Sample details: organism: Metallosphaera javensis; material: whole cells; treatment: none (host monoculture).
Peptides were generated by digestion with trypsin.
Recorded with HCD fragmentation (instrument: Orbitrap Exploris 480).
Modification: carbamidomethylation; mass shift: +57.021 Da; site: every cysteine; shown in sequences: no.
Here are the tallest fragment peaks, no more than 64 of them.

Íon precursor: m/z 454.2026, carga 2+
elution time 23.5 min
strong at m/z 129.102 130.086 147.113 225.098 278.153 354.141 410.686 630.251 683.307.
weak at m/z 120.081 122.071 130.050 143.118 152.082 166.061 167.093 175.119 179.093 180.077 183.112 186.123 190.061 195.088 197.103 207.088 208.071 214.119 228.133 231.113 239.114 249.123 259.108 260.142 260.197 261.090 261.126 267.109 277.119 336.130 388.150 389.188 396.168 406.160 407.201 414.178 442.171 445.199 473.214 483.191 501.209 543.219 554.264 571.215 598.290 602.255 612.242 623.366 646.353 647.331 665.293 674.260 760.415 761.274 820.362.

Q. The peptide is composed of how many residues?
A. Peptide length = 7 residues.

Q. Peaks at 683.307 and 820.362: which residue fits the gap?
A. It works out to 137.055, which fits histidine (H) (residue mass 137.059).

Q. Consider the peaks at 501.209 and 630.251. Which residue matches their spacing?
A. The gap comes to 129.042. The residue that fits is glutamate (E), residue mass 129.043.

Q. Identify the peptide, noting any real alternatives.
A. SHEFEMK [99%]

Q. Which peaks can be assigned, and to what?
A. 120.081 -> F immonium, 129.102 -> y1-H2O, 130.086 -> y1-NH3, 147.113 -> y1, 197.103 -> a2, 207.088 -> b2-H2O, 225.098 -> b2, 239.114 -> internal HE-CO, 249.123 -> internal EF-CO, 259.108 -> internal EF-H2O, 260.142 -> y2-H2O, 261.090 -> internal EM, 261.126 -> y2-NH3, 267.109 -> internal HE, 277.119 -> internal EF, 278.153 -> y2, 336.130 -> b3-H2O, 354.141 -> b3, 388.150 -> internal EFE-H2O, 389.188 -> y3-H2O, 396.168 -> internal HEF-H2O, 406.160 -> internal EFE, 410.686 -> y6++, 414.178 -> internal HEF, 445.199 -> prec-H2O++, 473.214 -> a4, 501.209 -> b4, 543.219 -> internal HEFE, 554.264 -> y4, 602.255 -> a5, 612.242 -> b5-H2O, 630.251 -> b5, 665.293 -> y5-H2O, 683.307 -> y5, 820.362 -> y6